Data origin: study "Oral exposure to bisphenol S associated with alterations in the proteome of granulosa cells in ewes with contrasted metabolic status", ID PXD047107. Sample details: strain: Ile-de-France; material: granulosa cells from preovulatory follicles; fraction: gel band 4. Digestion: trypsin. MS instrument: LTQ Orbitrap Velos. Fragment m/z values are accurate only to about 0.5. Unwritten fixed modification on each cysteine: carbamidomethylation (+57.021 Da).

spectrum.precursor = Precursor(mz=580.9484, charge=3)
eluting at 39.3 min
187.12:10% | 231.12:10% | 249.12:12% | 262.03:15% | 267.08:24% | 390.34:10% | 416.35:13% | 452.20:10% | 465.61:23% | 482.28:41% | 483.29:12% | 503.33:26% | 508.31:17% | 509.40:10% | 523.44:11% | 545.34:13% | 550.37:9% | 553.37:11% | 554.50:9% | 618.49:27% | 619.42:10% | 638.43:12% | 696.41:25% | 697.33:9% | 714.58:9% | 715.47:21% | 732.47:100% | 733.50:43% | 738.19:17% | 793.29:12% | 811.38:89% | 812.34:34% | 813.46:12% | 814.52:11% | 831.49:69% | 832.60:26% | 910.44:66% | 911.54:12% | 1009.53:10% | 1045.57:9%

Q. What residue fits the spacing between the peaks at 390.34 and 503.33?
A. The match is leucine or isoleucine (L/I): gap 112.99, residue mass 113.08.

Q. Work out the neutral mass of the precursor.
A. It comes to 1739.823 Da, via (m/z − 1.00728) × 3.

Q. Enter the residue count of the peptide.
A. 15 residues.

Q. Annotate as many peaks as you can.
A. 390.34 (y3 +KDK), 503.33 (y4 +L), 618.49 (y5 +D), 732.47 (y6 +N), 831.49 (y7 +V), 416.35 (y7 2+), 1045.57 (y9 +DV), 523.44 (y9 2+), 738.19 (y13 2+), 267.08 (b2 +HE), 482.28 (b4 +SQ), 696.41 (b6 +VD), 811.38 (b7 +D), 910.44 (b8 +V), 1009.53 (b9 +V), 715.47 (y6-NH3), 249.12 (b2-H2O), 553.37 (b10-H2O 2+ or a5), 483.29 (b4 13C), 619.42 (y5 13C), 697.33 (b6 13C), 733.50 (y6 13C), 812.34 (b7 13C), 832.60 (y7 13C), 911.54 (b8 13C)

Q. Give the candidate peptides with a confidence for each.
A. HESQVDDVVNDLKDK
Probability: 99%

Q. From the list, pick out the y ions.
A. y3, y4, y5, y6, y7, y9 and y13.

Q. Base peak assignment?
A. The peak at m/z 732.47 is y6: the last 6 residues (NDLKDK), charge 1+.

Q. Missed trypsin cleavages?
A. Yes: after K13 (1 in all).

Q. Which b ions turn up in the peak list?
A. b2, b4, b6, b7, b8 and b9.